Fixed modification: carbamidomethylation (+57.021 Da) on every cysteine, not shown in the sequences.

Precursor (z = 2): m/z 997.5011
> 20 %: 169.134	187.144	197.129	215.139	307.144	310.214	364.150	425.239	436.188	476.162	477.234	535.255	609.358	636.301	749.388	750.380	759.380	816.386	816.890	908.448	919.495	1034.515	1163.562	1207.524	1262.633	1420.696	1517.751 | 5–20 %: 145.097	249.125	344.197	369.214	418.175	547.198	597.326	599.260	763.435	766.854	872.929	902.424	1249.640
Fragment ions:
187.144,a2
197.129,b2-H2O
215.139,b2
249.125,int. TF
307.144,y2
344.197,b3-H2O
364.150,int. TFD
418.175,y3-H2O
436.188,y3
477.234,b4
535.255,y4
636.301,y5
749.388,y6
750.380,y14-H2O++
759.380,y14++
816.890,y15++
919.495,y8
1034.515,y9
1163.562,y10
1262.633,y11
1420.696,y13
1517.751,y14
Rank 1: LTFDPGTVEDGLLTVECK [good, 90%]
Precursor mass error: +8.1 ppm | Intensity explained: 66% | Source protein: HMG box-containing protein 1 (HBP1, O60381) | Protein's organism: Homo sapiens

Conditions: This sample is of Homo sapiens origin. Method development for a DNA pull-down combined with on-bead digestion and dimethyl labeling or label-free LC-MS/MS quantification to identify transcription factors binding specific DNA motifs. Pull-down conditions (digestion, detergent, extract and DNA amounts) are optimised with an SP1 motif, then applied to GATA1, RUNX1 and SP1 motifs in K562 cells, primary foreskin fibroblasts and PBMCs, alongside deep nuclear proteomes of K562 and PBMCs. Recorded for this sample: material: peripheral blood mononuclear cell nuclear extract; treatment: none (nuclear proteome); extract: nuclear extract, FASP digest; method: label-free, SAX fractionation; fraction: SAX pH 3. Enzymatic digestion was performed using trypsin. How were the ions fragmented? By HCD.